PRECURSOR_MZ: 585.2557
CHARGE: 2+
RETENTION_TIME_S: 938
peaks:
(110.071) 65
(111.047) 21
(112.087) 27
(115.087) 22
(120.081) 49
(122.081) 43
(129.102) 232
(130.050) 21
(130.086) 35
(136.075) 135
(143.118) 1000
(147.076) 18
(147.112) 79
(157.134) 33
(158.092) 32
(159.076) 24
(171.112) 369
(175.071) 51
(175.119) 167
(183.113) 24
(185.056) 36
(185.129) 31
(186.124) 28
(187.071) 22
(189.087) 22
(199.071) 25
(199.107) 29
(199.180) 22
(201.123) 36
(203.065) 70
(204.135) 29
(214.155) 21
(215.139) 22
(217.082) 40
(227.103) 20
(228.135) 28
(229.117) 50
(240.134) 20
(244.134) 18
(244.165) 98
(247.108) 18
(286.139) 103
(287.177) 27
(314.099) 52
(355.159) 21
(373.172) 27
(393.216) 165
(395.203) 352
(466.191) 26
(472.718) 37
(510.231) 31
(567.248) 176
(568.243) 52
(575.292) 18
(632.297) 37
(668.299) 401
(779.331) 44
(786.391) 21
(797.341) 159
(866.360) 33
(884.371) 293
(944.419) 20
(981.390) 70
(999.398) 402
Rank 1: GLDSETGDGYR
Est. probability: 99%
PTMs: none | Calculated mass: 1168.4996 Da | Precursor mass error: -2.4 ppm | Matched intensity: 74% | Bond coverage: 8 of 10 | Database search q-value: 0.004 | Precursor neutral mass: 1168.497 Da
Peak assignments: {"175.119": "y1", "395.203": "y3", "510.231": "y4", "567.248": "y5", "668.299": "y6", "797.341": "y7", "884.371": "y8", "999.398": "y9", "171.112": "b2", "286.139": "b3", "373.172": "b4", "158.092": "y1-NH3", "779.331": "y7-H2O", "866.360": "y8-H2O", "981.390": "y9-H2O", "355.159": "b4-H2O", "143.118": "a2", "159.076": "int TG", "175.071": "int DS-CO", "185.056": "int DS-H2O", "189.087": "int SE-CO", "199.071": "int SE-H2O", "201.123": "int LD-CO", "203.065": "int DS", "217.082": "int SE", "229.117": "int LD", "112.087": "Imm-R-NH3", "136.075": "Imm-Y"}

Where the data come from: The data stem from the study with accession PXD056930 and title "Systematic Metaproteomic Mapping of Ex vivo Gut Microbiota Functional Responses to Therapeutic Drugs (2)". Sample conditions: organism: human gut metagenome; material: feces (ex vivo cultured gut microbiota). Cleavage enzyme: trypsin. The peptide ions were fragmented by HCD; the mass spectrometer was Orbitrap Exploris 480.